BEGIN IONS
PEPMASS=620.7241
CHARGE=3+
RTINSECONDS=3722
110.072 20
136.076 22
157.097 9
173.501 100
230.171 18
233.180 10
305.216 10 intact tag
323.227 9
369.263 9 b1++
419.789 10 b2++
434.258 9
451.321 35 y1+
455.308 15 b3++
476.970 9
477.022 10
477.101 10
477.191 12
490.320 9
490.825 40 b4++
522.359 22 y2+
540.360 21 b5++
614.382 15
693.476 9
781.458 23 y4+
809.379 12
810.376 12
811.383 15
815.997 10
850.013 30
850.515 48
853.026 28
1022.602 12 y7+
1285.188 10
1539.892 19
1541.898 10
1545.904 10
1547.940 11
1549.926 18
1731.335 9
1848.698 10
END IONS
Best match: (tmtpro)-K(tmtpro)TAAVC(cam)VAK(tmtpro) (prob. 0.99)
Mods: a TMTpro tag on the N-terminus, a TMTpro tag on K1, carbamidomethylation on C6 and a TMTpro tag on K9 | Molecular formula: C64[13C]21H149N15[15N]6O21S | Monoisotopic mass: 1859.1484 Da | Precursor error: +1.1 ppm | Explained intensity: 27% | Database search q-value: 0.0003 | Residues whose order the peaks leave open: C6-V7

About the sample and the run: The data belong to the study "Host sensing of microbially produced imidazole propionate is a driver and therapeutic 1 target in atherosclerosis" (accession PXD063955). Sample species: Mus musculus. Proteins were proteolysed with trypsin. Mass spectrometer: Orbitrap Fusion. Fragmentation method: HCD.